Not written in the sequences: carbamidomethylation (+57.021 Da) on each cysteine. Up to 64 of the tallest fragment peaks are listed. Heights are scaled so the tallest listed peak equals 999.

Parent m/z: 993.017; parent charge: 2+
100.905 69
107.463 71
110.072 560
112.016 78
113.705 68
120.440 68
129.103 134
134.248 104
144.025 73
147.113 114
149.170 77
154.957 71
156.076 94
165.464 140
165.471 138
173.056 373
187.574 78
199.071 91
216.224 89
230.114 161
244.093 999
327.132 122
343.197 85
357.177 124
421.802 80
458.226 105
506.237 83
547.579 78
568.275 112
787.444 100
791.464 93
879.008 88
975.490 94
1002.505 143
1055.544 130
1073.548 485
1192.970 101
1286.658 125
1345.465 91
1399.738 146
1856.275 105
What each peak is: [(110.07, "H immonium"), (129.10, "y1-H2O"), (147.11, "y1"), (173.06, "b2"), (230.11, "int TQ"), (244.09, "b3"), (343.20, "int LTQ"), (357.18, "b4"), (458.23, "b5"), (568.28, "b6-H2O"), (1002.51, "y8"), (1055.54, "y9-H2O"), (1073.55, "y9"), (1286.66, "y11"), (1399.74, "y12")]
Ranking:
1. DGALTQLNVAFSREQAHK (prob. 99%)
Elemental formula: C85H137N27O28
From protein: NADPH--cytochrome P450 reductase (Por, P37040)
Stretches of unproven order: D1-G2, N8-V9, F11-H17

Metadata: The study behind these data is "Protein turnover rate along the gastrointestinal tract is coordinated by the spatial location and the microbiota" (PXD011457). The specimen is from Mus musculus. Epithelial cells were lysed in boiling SDS buffer, digested with LysC by FASP and fractionated by SAX into pH fractions. Mucus samples were prepared by FASP with guanidinium chloride. Analysis was by nanoLC-MS/MS on a Q Exactive. The sample: fraction: SAX fraction pH 11. Fragmentation mode: HCD.